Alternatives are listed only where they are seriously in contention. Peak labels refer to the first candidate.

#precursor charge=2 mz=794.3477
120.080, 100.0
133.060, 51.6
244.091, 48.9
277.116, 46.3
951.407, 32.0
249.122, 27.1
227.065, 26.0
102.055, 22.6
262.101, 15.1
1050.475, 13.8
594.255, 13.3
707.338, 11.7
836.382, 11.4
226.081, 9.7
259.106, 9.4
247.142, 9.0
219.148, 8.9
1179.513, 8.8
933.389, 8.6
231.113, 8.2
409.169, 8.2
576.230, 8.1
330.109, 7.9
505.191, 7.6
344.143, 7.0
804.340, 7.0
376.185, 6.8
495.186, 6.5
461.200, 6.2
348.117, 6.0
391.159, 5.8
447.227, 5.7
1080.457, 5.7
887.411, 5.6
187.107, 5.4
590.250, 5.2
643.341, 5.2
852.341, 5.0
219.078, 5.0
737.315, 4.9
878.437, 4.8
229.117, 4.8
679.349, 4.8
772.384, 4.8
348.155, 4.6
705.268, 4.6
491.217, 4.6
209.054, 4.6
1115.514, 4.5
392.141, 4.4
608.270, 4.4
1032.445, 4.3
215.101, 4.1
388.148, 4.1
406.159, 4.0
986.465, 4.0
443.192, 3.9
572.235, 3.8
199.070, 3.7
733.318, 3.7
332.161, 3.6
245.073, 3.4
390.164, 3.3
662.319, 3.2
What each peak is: 120.080 Imm-F | 133.060 y1 | 244.091 y2-H2O | 277.116 int. FE | 951.407 b8 | 249.122 int. FE-CO | 102.055 Imm-E | 262.101 y2 | 1050.475 b9 | 594.255 b5 | 707.338 b6 | 836.382 b7 | 259.106 int. FE-H2O | 247.142 b2 | 219.148 a2 | 1179.513 b10 | 933.389 b8-H2O | 409.169 y3 | 330.109 int. EAM(ox)-H2O | 505.191 int. M(ox)LED | 344.143 int. EDV | 376.185 b3 | 495.186 int. FEAM(ox) | 461.200 int. EAM(ox)L | 348.117 int. EAM(ox) | 391.159 y3-H2O | 887.411 b8-CH4SO | 187.107 int. DV-CO | 643.341 b6-CH4SO | 219.078 int. AM(ox) | 229.117 int. VE | 772.384 b7-CH4SO | 348.155 int. FEA | 1115.514 b10-CH4SO | 392.141 y3-NH3 | 215.101 int. DV | 388.148 int. EFE-H2O | 406.159 int. EFE | 332.161 int. AM(ox)L | 245.073 y2-NH3 | 390.164 int. M(ox)LE
ID: VFEAM(ox)LEDVEFEN
Confidence: very strong, 99%
Formula: C70H102N14O26S | Theoretical neutral mass: 1586.6810 Da | Precursor mass error: -0.1 ppm | Backbone bonds with an ion: 10 of 12 | Protein: DUF1292 domain-containing protein (GXM18_20590, A0ABX6JC28) | Position in protein: 76-88 | Species: Blautia producta | Precursor neutral mass: 1586.681 Da

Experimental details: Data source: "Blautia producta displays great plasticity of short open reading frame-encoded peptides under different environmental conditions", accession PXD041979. Species of origin: Blautia producta ATCC 27340 = DSM 2950. Sample details: strain: DSM 2950; genome: CP039126; material: cells; time: exponential phase; medium: YCFA; extract: low-molecular-weight fraction, basic depletion (ACN/TEAB). Cleaved with trypsin. Method used for fragmentation: HCD.